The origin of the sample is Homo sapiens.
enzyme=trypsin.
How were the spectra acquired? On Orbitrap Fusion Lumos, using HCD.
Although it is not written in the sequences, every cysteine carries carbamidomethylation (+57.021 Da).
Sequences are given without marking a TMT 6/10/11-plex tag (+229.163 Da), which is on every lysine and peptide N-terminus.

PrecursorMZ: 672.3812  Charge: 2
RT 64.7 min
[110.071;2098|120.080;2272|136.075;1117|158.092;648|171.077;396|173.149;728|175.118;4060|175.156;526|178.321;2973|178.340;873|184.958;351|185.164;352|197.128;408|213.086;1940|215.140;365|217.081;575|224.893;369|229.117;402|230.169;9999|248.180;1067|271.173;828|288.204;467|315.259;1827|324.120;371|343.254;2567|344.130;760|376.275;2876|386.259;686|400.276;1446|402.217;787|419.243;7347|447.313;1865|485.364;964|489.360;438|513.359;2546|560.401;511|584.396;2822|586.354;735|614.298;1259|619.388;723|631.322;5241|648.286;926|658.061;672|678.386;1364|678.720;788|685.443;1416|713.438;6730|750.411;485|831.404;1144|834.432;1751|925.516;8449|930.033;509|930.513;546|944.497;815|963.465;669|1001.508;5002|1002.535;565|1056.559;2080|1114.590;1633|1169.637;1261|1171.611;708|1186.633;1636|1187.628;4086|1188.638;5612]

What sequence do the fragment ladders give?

Precursor m/z = 672.3812, charge = 2+, neutral mass = 1342.748 Da.

y ions in order from the C-terminus, measured from water plus a proton (19.018):
y1 175.118: +156.100 = R
y2 288.204: +113.086 = L/I
y3 419.243: +131.039 = M
y5 631.322: +212.079 = tentatively D + P, order unknown
y7 831.404: +200.082 = tentatively A + E, order unknown
y9 1001.508: +170.104 = tentatively A + V, or G + L/I, order unknown
MH+ - last y ion: 342.25 = L/I with the terminal +229.16

b ladder, starting at 1.007 for a proton, read from the N-terminus:
b1 343.254: +342.247 = L/I with the terminal +229.16
b2 400.276: +57.022 = G
b3 513.359: +113.083 = L/I
b4 584.396: +71.037 = A
b5 713.438: +129.042 = E
b7 925.516: +212.078 = tentatively D + P, order unknown
b8 1056.559: +131.043 = M
b9 1169.637: +113.078 = L/I
Taking water and the last b ion from MH+ leaves 156.11 = R

What the steps support is LGLAE(212.078 Da)MLR; they leave the rest open. L is written for L/I.

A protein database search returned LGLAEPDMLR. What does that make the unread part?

PD weighs 212.080, for the gap of 212.078.
Total: 1342.748 Da calculated, 1342.748 Da from the precursor.

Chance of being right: 0.99
Matched peaks:
158.092 y1-NH3
175.118 y1
213.086 int PD
230.169 intact tag
271.173 y2-NH3
288.204 y2
315.259 a1
343.254 b1
344.130 int PDM
400.276 b2
402.217 y3-NH3
419.243 y3
485.364 a3
513.359 b3
584.396 b4
614.298 y5-NH3
631.322 y5
685.443 a5
713.438 b5
831.404 y7
925.516 b7
1001.508 y9
1056.559 b8
1169.637 b9